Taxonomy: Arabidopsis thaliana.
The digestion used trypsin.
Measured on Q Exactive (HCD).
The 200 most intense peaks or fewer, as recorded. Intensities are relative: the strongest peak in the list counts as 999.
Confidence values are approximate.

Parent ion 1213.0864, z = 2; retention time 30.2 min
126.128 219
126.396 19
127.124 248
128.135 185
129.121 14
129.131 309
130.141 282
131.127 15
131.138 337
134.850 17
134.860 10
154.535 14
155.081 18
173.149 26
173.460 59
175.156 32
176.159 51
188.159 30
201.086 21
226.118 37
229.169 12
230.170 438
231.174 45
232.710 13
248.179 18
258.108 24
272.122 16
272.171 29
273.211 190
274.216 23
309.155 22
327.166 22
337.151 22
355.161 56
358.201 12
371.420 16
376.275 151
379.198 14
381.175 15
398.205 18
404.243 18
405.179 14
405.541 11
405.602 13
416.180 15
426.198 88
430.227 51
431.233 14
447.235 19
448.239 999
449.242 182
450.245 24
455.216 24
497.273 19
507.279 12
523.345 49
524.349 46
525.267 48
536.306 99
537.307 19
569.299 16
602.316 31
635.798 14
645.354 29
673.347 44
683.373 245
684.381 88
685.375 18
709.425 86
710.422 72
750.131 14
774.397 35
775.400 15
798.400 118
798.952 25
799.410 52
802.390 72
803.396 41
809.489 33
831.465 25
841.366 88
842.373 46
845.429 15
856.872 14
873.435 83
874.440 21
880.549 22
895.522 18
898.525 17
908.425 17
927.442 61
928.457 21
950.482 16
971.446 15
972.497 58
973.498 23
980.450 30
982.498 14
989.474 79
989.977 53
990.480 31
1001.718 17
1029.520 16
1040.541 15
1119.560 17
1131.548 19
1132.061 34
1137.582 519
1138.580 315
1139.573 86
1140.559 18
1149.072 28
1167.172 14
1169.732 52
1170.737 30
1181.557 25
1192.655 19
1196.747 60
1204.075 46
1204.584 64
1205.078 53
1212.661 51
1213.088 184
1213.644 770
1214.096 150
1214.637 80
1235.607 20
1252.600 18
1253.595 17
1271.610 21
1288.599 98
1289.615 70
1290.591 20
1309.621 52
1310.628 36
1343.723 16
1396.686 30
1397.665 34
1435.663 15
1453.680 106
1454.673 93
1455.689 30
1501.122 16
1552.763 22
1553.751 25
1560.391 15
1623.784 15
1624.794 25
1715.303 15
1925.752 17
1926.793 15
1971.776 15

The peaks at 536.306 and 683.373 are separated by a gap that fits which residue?
A residue mass of 147.068, that of phenylalanine (F), matches the observed gap of 147.067.

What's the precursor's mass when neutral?
2424.158 Da, from (m/z − 1.00728) × 2.

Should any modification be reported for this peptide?
Yes. Present: a TMT 6/10/11-plex tag on the N-terminus, dioxidation on W1, carbamidomethylation on C17 and a TMT 6/10/11-plex tag on K18.

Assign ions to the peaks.
y1+ 376.275, y2+ 536.306, y3+ 683.373, y4+ 798.400, y5+ 927.442, y7+ 1137.582, y8+ 1252.600, y9+ 1309.621, y11+ 1453.680, y13+ 1623.784, y17++ 989.474, b1+ 448.239, b3+ 602.316, b4+ 673.347, b5+ 802.390, b6+ 873.435, b7+ 972.497, b8+ 1029.520, b11+ 1288.599, y7-H2O+ 1119.560, y11-H2O+ 1435.663, a4+ 645.354, a5+ 774.397, a6+ 845.429, p-H2O++ 1204.075, p++ 1213.088, internal-PG 155.081, internal-AE 201.086, internal-PGA 226.118, internal-GAE 258.108, internal-AEA 272.122, internal-PGAE 355.161, internal-PGAEA 426.198, internal-DPLE 455.216, internal-PGAEAV 525.267, tag ion 230.170, tag reporter 126.128, tag reporter 127.124, tag reporter 128.135, tag reporter 129.131, tag reporter 130.141, tag reporter 131.138, tag ion isotope 231.174, b1+ isotope 449.242, b1+ 2nd isotope 450.245, y2+ isotope 537.307, y3+ isotope 684.381, a5+ isotope 775.400, y4+ isotope 799.410, b5+ isotope 803.396, b6+ isotope 874.440, b7+ isotope 973.498, y17++ isotope 989.977, y17++ 2nd isotope 990.480, y7+ isotope 1138.580, p-H2O++ isotope 1204.584, p-H2O++ 2nd isotope 1205.078, y8+ isotope 1253.595, y9+ isotope 1310.628, y11+ isotope 1454.673, y11+ 2nd isotope 1455.689, y13+ isotope 1624.794

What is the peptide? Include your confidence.
[TMT6plex]-W[Dioxidation]PGAEAVGSGDPLEDFC[Carbamidomethyl]K[TMT6plex]
Estimated confidence: 90%